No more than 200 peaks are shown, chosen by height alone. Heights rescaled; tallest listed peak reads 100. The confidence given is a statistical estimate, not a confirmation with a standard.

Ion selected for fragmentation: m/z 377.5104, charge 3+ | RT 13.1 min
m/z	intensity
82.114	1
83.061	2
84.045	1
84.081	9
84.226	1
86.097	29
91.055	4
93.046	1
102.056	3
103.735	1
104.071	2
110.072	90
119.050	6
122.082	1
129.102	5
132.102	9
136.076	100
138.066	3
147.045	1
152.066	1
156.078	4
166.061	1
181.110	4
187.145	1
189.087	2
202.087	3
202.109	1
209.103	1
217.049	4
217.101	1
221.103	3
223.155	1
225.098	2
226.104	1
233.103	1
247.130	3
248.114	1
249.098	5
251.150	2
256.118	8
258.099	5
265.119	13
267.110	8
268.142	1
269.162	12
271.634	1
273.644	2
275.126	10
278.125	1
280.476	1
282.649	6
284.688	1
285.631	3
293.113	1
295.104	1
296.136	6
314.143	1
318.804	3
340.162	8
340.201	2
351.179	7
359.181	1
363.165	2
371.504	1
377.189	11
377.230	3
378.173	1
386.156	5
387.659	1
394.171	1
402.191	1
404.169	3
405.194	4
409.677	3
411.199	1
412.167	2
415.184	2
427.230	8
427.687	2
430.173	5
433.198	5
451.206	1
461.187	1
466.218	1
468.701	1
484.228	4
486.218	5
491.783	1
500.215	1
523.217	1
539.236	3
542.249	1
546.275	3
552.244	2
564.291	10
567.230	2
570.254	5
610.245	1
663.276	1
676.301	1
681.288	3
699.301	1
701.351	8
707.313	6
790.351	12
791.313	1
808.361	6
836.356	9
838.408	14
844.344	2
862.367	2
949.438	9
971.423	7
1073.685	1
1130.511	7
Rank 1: YEHHHSAHL - confident
Theoretical neutral mass: 1129.5053 Da; Bonds covered: 8 of 8; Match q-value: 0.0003; Organism: Homo sapiens; Observed mass: 1129.509 Da
Assignments:
- 132.102: y(1)
- 269.162: y(2)
- 340.201: y(3)
- 427.230: y(4)
- 564.291: y(5)
- 282.649: y(5)^2+
- 701.351: y(6)
- 351.179: y(6)^2+
- 838.408: y(7)
- 484.228: y(8)^2+
- 293.113: b(2)
- 430.173: b(3)
- 567.230: b(4)
- 791.313: b(6)
- 862.367: b(7)
- 500.215: b(8)^2+
- 251.150: y(2)-H2O
- 546.275: y(5)-H2O
- 273.644: y(5)-H2O^2+
- 949.438: y(8)-H2O
- 412.167: b(3)-H2O
- 844.344: b(7)-H2O
- 265.119: a(2)
- 539.236: a(4)
- 371.504: precursor-H2O^3+
- 1130.511: precursor
- 181.110: int AH-CO
- 209.103: int AH
- 225.098: int HS
- 247.130: int HH-CO
- 249.098: int EH-H2O
- 267.110: int EH
- 275.126: int HH
- 278.125: int HSA-H2O
- 296.136: int HSA
- 386.156: int EHH-H2O
- 404.169: int EHH
- 433.198: int HHSA
- 84.045: imm(E-H2O)
- 86.097: imm(L/I)
- 102.056: imm(E)
- 110.072: imm(H)
- 136.076: imm(Y)
- 226.104: int HS isotope

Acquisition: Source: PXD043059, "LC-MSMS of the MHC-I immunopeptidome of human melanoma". The sample originates from Homo sapiens. Sample details: extract: MHC class I immunoprecipitated peptides. The peptides under study were measured in the absence of a protease digestion step. Spectra were acquired on orbitrap.